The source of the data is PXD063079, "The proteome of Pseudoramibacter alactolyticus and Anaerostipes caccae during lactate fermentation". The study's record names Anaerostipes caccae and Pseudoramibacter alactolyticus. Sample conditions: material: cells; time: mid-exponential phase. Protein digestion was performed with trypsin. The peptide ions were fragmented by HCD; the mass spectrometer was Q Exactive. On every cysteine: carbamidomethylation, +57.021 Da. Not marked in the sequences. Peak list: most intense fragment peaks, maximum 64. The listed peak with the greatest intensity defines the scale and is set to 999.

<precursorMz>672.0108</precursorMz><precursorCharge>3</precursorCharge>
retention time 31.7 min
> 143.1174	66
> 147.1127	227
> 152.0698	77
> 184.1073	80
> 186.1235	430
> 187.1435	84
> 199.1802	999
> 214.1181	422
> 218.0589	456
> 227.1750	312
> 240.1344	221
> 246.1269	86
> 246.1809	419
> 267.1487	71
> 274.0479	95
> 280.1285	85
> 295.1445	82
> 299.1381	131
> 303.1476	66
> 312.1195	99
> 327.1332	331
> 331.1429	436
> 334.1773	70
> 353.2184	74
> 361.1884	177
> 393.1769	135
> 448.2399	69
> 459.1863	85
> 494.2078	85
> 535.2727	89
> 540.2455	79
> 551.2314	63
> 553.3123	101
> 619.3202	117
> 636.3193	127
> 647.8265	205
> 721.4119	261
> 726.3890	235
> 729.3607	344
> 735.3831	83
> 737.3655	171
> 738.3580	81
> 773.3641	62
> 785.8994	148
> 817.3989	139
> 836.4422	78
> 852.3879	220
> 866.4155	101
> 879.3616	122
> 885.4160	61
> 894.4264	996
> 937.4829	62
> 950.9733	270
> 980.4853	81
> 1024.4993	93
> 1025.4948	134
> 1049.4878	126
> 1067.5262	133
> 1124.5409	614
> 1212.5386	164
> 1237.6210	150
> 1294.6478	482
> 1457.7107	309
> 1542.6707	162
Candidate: ILGCIYGLGSKDTTSSDVK
Match confidence: very high
Other possibilities: n/a
PTMs: only the fixed ones
Theoretical neutral mass: 2013.0089 Da
Precursor error: +0.8 ppm
Share of listed intensity explained: 60%
Source protein: Pyruvate:ferredoxin oxidoreductase (nifJ, E6MEU9)
Protein positions: 362-380
Organism: Pseudoramibacter alactolyticus
Observed mass: 2013.011 Da
Order not shown by the fragments: G3-C4, S16-D17
Fragment matches: 147.11 = y1, 199.18 = a2, 218.06 = int GC, 227.18 = b2, 246.18 = y2, 331.14 = int LGC, 334.18 = int IYG, 448.24 = y4, 494.21 = int GCIY, 535.27 = y5, 619.32 = y12++, 636.32 = y6, 647.83 = y13++, 729.36 = y14++, 737.37 = y7, 785.90 = y15++, 852.39 = y8, 885.42 = y17-H2O++, 894.43 = y17++, 950.97 = y18++, 980.49 = y9, 1067.53 = y10, 1124.54 = y11, 1237.62 = y12, 1294.65 = y13, 1457.71 = y14